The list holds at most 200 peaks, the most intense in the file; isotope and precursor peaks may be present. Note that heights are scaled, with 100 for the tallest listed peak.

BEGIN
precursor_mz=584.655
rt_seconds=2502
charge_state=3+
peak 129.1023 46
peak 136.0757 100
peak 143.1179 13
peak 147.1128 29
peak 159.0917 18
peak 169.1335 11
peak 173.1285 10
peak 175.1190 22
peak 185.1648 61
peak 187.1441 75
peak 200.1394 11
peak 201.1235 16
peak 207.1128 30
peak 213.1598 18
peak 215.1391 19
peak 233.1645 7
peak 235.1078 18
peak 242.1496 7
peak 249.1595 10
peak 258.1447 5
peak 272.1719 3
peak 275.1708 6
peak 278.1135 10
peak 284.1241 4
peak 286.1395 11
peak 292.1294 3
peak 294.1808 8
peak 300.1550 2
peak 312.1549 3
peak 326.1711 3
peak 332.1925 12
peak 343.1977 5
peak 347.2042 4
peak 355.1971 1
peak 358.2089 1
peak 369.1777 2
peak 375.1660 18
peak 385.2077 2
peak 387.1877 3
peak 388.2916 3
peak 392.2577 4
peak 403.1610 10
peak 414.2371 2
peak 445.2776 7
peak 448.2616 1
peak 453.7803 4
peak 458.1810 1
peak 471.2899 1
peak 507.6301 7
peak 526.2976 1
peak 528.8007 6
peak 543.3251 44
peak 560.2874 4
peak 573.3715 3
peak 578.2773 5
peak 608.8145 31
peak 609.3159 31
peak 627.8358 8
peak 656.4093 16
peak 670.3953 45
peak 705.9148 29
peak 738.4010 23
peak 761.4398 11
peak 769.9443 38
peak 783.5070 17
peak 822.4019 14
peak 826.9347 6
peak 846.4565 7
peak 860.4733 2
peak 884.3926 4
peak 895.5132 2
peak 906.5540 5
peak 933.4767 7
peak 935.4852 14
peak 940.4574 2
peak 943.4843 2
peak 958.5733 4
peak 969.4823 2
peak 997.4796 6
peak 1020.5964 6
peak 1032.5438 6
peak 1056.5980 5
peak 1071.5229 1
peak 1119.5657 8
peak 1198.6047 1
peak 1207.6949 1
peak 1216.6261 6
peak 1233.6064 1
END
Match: VLGDLSM[Oxidation]NHIIPVATR, confident
Elemental formula: C76H130N22O23S | Calculated monoisotopic mass: 1750.9400 Da | Share of listed intensity explained: 18% | Bonds covered: 9 of 15 | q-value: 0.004 | Stretches of unproven order: V1-L2, G3-D4, S6-M7, H9-I10, P12-V13, A14-T15
Marked peaks:
  185.1648 a2
  543.3251 y5
  175.1190 y1
  213.1598 b2
  656.4093 y6
  627.8358 y11²⁺
  1032.5438 b10-CH4SO
  1020.5964 y9
  906.5540 y8
  347.2042 y3
  453.7803 y8²⁺
  385.2077 b4
  526.2976 y5-NH3

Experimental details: Digested with trypsin. Instrument for these spectra: Q Exactive HF.